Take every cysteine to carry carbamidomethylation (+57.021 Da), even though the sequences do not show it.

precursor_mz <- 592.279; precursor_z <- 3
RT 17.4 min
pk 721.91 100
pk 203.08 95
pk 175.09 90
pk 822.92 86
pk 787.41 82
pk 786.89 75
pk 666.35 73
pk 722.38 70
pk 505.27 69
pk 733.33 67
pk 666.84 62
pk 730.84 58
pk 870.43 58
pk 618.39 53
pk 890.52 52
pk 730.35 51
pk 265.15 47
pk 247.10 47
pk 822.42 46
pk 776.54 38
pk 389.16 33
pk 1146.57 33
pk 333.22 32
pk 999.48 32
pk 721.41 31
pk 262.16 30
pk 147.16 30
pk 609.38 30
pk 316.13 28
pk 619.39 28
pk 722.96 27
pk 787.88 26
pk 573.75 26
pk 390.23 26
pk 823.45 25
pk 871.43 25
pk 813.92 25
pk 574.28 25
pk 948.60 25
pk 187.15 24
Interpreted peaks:
- y1, 147.16
- a2, 175.09
- b2, 203.08
- y2, 262.16
- b3, 316.13
- y3, 390.23
- y10(2+), 573.75
- y11(2+), 609.38
- y12(2+), 666.35
- y13(2+), 730.35
- y7, 733.33
- b7, 776.54
- y14(2+), 786.89
- y15(2+), 822.42
- y8, 870.43
- y8+i, 871.43
- y9, 999.48
- y10, 1146.57
Leading candidate: MALQNAFEHGGQTQDK (confident)
Formula: C74H115N23O26S
Matched intensity: 45%
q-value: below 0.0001
Source protein: Glutamate--tRNA ligase (gltX, A9A423)
Measured neutral mass: 1773.815 Da

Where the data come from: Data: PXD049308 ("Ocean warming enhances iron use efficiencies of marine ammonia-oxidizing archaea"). The sample originates from Nitrosopumilus maritimus SCM1. The sample: strain: SCM1; material: whole cells; medium: trace metal clean medium with 1 mM ammonia. The protease used was trypsin. The mass spectrometer was Orbitrap Fusion. The fragment scans are low resolution (about ±0.5 m/z).